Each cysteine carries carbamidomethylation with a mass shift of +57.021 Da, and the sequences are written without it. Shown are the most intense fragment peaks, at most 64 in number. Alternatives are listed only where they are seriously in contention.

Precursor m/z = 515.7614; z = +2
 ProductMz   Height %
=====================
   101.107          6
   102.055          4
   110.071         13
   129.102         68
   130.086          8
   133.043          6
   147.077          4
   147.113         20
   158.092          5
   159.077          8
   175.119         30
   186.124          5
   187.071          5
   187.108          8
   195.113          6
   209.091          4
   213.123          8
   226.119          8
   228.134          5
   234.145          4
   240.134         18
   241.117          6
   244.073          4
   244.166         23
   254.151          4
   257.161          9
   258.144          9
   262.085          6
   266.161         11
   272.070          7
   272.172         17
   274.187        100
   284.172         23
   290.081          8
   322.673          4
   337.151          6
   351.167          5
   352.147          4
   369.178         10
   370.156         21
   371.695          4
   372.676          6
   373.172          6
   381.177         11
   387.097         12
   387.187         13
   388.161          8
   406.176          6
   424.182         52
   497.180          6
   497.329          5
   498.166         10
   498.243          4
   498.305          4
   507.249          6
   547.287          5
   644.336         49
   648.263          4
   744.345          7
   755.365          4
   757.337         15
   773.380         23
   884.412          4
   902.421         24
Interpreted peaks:
mz,ion
147.11,y1 +K
644.34,y5
322.67,y5 2+
773.38,y6 +E
902.42,y7 +E
258.14,b2 +KE
387.19,b3 +E
884.41,b7
129.10,y1-H2O
130.09,y1-NH3
755.37,y6-H2O
240.13,b2-H2O
241.12,b2-NH3
369.18,b3-H2O
101.11,a1
507.25,p-NH3 2+
102.06,immonium E
Best match: KEEDPERK
Posterior probability: 0.75
Lower-ranked matches: KEEPDERK - 0.15
Two adjacent residues could be the other way round.
Neutral mass: 1029.508 Da

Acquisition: The study's record names Homo sapiens and Mus musculus. The sample: material: pancreatic islets. Cleaved with trypsin. The instrument in this experiment was Q Exactive; ions were fragmented by HCD.